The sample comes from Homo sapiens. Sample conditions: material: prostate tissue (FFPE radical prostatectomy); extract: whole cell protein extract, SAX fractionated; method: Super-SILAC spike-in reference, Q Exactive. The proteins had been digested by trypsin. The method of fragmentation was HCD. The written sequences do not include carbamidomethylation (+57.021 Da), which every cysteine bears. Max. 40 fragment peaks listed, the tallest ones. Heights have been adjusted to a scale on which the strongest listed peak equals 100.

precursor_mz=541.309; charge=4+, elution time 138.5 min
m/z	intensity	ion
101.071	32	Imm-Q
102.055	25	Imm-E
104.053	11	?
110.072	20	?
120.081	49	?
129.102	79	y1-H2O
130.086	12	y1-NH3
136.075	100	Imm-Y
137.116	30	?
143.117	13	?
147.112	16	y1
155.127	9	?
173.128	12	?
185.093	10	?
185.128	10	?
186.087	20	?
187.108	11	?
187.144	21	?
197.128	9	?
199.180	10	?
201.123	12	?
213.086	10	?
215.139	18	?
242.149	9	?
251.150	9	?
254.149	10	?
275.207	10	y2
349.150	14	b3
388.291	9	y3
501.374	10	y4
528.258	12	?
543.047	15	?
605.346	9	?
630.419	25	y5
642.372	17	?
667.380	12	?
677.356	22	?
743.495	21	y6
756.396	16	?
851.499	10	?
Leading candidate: YGQLSEKVSEQGLIEILKK - 0.90
Monoisotopic mass: 2161.1994 Da
Intensity explained: 46%
From protein: Programmed cell death protein 5 (PDCD5, O14737)
Position in protein: 80-98
Species: Homo sapiens
Precursor neutral mass: 2161.207 Da